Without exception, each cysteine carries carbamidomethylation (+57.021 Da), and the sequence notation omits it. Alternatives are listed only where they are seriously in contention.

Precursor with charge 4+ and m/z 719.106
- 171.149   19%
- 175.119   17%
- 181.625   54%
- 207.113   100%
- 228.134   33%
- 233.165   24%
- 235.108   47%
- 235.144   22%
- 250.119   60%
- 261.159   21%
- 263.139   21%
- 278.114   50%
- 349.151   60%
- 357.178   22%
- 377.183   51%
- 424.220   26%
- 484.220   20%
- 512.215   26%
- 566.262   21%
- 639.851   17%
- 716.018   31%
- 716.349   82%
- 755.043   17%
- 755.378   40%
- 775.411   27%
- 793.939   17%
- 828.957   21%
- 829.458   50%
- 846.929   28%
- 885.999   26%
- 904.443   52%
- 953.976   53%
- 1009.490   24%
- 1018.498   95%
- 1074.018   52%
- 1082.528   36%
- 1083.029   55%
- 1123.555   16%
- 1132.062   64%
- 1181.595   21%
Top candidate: AYNYVVQEVDGYHAFQTLTHIYNK
Confidence in the match: confident, 99%
Elemental formula: C133H189N33O39 | Calculated mass: 2872.3820 Da | Explained intensity: 75% | Bonds covered: 12 of 23 | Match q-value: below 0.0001 | Neutral mass: 2872.395 Da | Order not shown by the fragments: A1-Y2, G11-L18, T19-I21, N23-K24
Ions assigned: 261.16 is y2 | 424.22 is y3 | 775.41 is y6 | 846.93 is y14 2+ | 904.44 is y15 2+ | 953.98 is y16 2+ | 1018.50 is y17 2+ | 1082.53 is y18 2+ | 1132.06 is y19 2+ | 755.04 is y19 3+ | 1181.60 is y20 2+ | 235.11 is b2 | 349.15 is b3 | 512.22 is b4 | 1009.49 is y17-H2O 2+ | 1074.02 is y18-NH3 2+ | 1123.56 is y19-NH3 2+ | 207.11 is a2 | 484.22 is a4 | 228.13 is VQ internal | 235.14 is YV-CO internal | 250.12 is YN-CO internal | 263.14 is YV internal | 278.11 is YN internal | 357.18 is VQE internal | 377.18 is NYV internal | 755.38 is y19 3+ iso1 | 1083.03 is y18 2+ iso1

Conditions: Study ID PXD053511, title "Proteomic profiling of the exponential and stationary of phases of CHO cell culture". The sample derives from Cricetulus griseus. Protein cleavage by trypsin. These are HCD spectra acquired on Orbitrap Eclipse.